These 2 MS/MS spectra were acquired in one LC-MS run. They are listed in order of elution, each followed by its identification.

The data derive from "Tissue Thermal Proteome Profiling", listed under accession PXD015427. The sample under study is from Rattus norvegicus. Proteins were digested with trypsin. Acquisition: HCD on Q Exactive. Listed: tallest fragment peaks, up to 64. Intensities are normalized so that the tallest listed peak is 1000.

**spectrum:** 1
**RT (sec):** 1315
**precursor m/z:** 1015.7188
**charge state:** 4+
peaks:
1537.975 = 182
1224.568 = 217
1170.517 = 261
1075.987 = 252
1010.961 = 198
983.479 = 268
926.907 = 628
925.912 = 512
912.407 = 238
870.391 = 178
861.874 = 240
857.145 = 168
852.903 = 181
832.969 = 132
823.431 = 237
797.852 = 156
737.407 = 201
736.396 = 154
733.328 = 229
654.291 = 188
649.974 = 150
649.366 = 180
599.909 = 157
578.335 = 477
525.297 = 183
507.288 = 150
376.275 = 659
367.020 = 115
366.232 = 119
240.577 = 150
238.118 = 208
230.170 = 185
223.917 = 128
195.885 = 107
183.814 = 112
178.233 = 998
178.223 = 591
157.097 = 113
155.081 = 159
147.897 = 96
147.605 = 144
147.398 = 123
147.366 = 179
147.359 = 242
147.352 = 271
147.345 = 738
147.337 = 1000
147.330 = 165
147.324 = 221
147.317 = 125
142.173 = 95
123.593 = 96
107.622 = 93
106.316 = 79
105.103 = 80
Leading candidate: (+229.16)-GHTGPSSN(+0.98)SDHGTEAGQIGEPGTATGEAGPSC(+57.02)SSASDK(+229.16) selected as M+2 (probable)
Formula: C157[13C]8H259N47[15N]2O68S; Measured neutral mass: 4058.846 Da (M+2 peak); Order not shown by the fragments: G1-T3, G4-D10, G12-T13, A15-G16, I18-G19, E20-A28, G29-S31, S36-D37
Fragment annotation: 230.170 = intact tag; 376.275 = y1; 507.288 = b3-H2O; 525.297 = b3; 578.335 = y3; 649.366 = y4; 654.291 = b11++; 733.328 = b13++; 736.396 = y5; 797.852 = b14++; 823.431 = y6; 861.874 = b16++; 925.912 = b17++; 983.479 = y7; 1010.961 = b19++; 1170.517 = b10; 1224.568 = y10

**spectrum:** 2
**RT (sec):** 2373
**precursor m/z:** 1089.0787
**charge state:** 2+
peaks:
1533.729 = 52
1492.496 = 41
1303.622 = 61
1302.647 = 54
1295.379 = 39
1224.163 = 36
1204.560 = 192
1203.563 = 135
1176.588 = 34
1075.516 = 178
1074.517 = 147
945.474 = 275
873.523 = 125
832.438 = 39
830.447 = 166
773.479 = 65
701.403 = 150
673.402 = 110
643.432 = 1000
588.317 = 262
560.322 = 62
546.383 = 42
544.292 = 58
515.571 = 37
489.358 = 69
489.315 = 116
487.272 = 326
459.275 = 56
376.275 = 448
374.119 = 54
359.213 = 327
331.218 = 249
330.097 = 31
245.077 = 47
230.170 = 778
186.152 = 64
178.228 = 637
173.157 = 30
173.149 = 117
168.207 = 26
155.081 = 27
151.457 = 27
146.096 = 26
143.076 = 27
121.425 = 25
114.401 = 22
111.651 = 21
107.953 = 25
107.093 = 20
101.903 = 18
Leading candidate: (+229.16)-EQTLEDEEVTEPGLK(+229.16) selected as M+2 (secure)
Formula: C88[13C]8H157N19[15N]2O35; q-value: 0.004; Measured neutral mass: 2176.143 Da (M+2 peak); Order not shown by the fragments: T10-E11
Fragment annotation: 155.081 = int PG; 230.170 = intact tag; 245.077 = int ED; 331.218 = a1; 359.213 = b1; 374.119 = int EDE; 376.275 = y1; 459.275 = a2; 487.272 = b2; 489.358 = y2; 546.383 = y3; 560.322 = a3; 588.317 = b3; 643.432 = y4; 701.403 = b4; 830.447 = b5; 873.523 = y6; 945.474 = b6; 1074.517 = b7; 1075.516 = b7 iso1; 1203.563 = b8; 1204.560 = b8 iso1; 1302.647 = b9